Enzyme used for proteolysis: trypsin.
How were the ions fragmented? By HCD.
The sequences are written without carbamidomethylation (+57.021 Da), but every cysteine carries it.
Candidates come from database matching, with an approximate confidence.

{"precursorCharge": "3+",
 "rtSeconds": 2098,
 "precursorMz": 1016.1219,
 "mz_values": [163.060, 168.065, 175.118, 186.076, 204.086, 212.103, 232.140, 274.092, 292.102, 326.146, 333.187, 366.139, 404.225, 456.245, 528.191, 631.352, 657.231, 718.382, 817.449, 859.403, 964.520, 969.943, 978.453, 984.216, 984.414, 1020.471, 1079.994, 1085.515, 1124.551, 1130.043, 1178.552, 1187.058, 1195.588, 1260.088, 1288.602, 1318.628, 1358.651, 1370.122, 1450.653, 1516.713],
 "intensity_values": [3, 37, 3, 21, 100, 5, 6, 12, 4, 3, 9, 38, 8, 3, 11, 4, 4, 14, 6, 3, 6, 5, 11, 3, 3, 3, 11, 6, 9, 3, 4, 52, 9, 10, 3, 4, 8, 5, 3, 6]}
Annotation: 204.086 [HexNAc oxonium]; 1187.058 [Y1^2]; 366.139 [HexHexNAc oxonium]; 168.065 [HexNAc-2H2O oxonium]; 186.076 [HexNAc-H2O oxonium]; 718.382 [y7]; 978.453 [y18^2]; 528.191 [Hex2HexNAc oxonium]; 1260.088 [Y1+Fuc^2]; 1124.551 [y10]; 333.187 [y3]; 1195.588 [y11]; 404.225 [y4]; 1358.651 [y12]; 817.449 [y8]; 964.520 [y9]; 232.140 [y2]; 1516.713 [y14]; 1085.515 [Y0^2]; 212.103 [PN internal]; 969.943 [y18-NH3^2]; 631.352 [y6]; 1178.552 [y11-NH3]; 859.403 [Y2^3]; 1020.471 [y19-NH3^2]; 175.118 [y1]; 1288.602 [Y2^2]; 1450.653 [Y4^2]; 326.146 [PNN internal]
Ranked matches:
#1 ITPNNNGTYACFVSNLATGR plus an N-glycan near 876 Da; its composition is open (high, 90%)
Precursor neutral mass: 3045.344 Da